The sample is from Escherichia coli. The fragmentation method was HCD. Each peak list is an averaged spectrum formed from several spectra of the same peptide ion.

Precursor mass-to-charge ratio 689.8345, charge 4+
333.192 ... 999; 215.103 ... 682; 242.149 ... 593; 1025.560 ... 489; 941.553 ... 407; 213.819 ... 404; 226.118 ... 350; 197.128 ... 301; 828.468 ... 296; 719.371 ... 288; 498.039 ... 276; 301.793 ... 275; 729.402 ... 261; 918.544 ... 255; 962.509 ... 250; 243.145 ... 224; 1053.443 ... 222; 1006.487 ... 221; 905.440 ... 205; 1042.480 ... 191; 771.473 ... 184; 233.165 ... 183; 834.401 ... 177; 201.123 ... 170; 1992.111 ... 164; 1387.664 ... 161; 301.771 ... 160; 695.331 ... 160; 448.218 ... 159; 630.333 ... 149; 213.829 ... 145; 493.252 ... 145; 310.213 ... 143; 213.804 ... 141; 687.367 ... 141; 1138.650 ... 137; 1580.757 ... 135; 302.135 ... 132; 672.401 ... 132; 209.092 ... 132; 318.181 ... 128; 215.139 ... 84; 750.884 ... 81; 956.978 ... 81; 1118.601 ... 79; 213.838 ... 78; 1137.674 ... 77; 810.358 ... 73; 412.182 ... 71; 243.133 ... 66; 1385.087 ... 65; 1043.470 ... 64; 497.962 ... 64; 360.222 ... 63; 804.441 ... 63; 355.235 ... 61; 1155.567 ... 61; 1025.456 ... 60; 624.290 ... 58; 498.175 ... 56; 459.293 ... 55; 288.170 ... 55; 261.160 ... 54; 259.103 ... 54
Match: DVSNGENKPLSDLPFHTAN[Deamidated]GTLDWK
Match probability: 90%
Modifications: deamidation on N19; Calculated monoisotopic mass: 2755.3089 Da; Explained intensity: 27%; Cleavages seen: 11 of 24; Taxon: Escherichia coli
Ion assignments: [(333.192, "y2"), (448.218, "y3"), (719.371, "y6"), (834.401, "y7"), (905.440, "y8"), (1006.487, "y9"), (1387.664, "y12"), (750.884, "y13++"), (956.978, "y17++"), (215.103, "b2"), (302.135, "b3"), (259.103, "int. SNG")]